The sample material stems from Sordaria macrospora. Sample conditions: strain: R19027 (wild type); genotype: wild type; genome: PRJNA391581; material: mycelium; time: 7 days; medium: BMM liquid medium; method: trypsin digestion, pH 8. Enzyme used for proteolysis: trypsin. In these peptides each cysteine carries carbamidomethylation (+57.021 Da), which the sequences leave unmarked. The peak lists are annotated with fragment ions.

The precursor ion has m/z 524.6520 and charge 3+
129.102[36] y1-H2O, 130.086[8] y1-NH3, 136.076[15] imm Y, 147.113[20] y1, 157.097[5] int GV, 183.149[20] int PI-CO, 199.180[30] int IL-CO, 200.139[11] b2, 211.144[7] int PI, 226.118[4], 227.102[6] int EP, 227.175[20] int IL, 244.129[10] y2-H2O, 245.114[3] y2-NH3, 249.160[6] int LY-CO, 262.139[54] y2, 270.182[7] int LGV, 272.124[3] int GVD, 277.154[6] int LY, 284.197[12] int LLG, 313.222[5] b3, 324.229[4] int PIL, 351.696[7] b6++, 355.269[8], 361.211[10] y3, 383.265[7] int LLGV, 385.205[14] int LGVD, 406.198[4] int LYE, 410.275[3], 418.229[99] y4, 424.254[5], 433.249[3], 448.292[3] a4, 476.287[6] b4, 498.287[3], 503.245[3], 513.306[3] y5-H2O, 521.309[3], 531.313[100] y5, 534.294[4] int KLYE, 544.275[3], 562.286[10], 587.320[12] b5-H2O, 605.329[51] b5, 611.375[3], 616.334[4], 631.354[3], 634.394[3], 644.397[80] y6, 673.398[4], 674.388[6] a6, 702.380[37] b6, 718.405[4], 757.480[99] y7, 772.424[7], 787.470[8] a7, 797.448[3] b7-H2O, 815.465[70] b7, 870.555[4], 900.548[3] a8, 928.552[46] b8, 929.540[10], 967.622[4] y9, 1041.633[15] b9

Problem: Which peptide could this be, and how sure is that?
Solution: AKLYEPILLLGVDK (confidence 99%)

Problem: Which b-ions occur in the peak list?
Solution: b2, b3, b4, b5, b6, b7, b8 and b9.

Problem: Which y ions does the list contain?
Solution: y1, y2, y3, y4, y5, y6, y7 and y9.